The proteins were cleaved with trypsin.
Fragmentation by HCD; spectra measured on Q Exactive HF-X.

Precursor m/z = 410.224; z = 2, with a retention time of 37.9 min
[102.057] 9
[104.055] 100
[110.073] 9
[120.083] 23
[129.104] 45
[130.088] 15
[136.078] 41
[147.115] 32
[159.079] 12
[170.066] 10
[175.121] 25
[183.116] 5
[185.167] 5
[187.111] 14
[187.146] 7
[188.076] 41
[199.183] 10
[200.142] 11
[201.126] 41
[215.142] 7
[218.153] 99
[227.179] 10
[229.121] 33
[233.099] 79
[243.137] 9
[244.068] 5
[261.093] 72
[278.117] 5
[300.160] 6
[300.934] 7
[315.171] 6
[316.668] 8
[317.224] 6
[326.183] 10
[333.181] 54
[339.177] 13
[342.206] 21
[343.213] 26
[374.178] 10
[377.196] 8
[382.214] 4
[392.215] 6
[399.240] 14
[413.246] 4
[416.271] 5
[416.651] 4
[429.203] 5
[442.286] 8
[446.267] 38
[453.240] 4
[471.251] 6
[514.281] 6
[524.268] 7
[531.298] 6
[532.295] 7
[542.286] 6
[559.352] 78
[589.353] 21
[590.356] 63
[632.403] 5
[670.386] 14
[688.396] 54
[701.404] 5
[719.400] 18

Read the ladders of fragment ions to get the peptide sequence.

The precursor, m/z 410.224 with charge state 2+, has neutral mass 818.433 Da.

In the y series, reading runs from the C-terminus and begins at water plus a proton (19.018):
y1 147.115: +128.097 = K
y2 218.153: +71.038 = A
y3 333.181: +115.028 = D
y4 446.267: +113.086 = L/I
y5 559.352: +113.085 = L/I
y6 688.396: +129.044 = E
From the last y ion up to MH+: 131.04 = M

In the b series, reading runs from the N-terminus and begins at a proton (1.007):
b2 261.093: +260.086 = a gap consistent with E + M
b3 374.178: +113.085 = L/I

The matched peptide is MEIIDAK, calculated mass 818.421 Da. Telling L from I takes more than these masses.

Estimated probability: 99%
Peak identities:
102.057 immonium E
104.055 immonium M
129.104 y1-H2O
130.088 y1-NH3
147.115 y1
199.183 internal II-CO
200.142 y2-H2O
201.126 y2-NH3
215.142 internal EI-CO
218.153 y2
227.179 internal II
229.121 internal ID
233.099 a2
243.137 internal EI
261.093 b2
300.160 internal IDA
315.171 y3-H2O
333.181 y3
342.206 internal IID
374.178 b3
413.246 internal IIDA
446.267 y4
471.251 internal EIID
559.352 y5
670.386 y6-H2O
688.396 y6